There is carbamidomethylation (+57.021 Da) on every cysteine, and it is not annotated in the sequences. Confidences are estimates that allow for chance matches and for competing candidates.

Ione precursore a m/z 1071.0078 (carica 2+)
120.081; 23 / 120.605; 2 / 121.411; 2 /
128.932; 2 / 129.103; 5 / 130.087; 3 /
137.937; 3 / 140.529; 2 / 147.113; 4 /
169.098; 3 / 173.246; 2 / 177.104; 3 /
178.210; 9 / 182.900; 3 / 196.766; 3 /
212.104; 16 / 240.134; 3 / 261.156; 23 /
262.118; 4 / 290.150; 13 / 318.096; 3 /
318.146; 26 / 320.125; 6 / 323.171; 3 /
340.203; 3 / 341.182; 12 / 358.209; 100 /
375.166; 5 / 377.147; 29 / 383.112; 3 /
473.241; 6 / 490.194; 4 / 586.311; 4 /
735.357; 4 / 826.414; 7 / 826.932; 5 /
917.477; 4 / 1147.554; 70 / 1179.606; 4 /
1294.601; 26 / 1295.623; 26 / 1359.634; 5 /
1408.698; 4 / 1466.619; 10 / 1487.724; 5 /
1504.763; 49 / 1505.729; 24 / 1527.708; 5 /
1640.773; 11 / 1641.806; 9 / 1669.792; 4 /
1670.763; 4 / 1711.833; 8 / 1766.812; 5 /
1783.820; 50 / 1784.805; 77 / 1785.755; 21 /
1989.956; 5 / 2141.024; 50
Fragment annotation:
y1	147.11
y2	261.16
y3	358.21
y4	473.24
y5	586.31
y8	917.48
y13	1504.76
y14 2+	826.41
b3	318.15
b4	375.17
b5	490.19
b16	1783.82
y1-H2O	129.10
y1-NH3	130.09
y3-NH3	341.18
y13-NH3	1487.72
b16-NH3	1766.81
a3	290.15
precursor	2141.02
int. PN	212.10
int. GFG	262.12
int. FGD	320.13
int. GFGD	377.15
imm(F)	120.08
Match: [Acetyl]-AGFGDFPGYNRPYALDPNK
Confidence: 0.99
Mods: acetylation on the N-terminus
Chemical formula: C99H137N25O29
Explained intensity: 55%
Neutral mass: 2140.001 Da
Residues whose order the peaks leave open: A1-F3, P7-R11, P12-A14

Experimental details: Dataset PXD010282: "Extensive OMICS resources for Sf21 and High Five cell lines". The study covers Spodoptera frugiperda and Trichoplusia ni. Recorded for this sample: strain: High Five; material: cells; extract: tryptic peptides, high pH reversed-phase prefractionated; method: MaxQuant Andromeda peak list, HCD FTMS. The protease here was trypsin. The peak lists were processed by MaxQuant, which moves fragments of known charge to their 1+ m/z.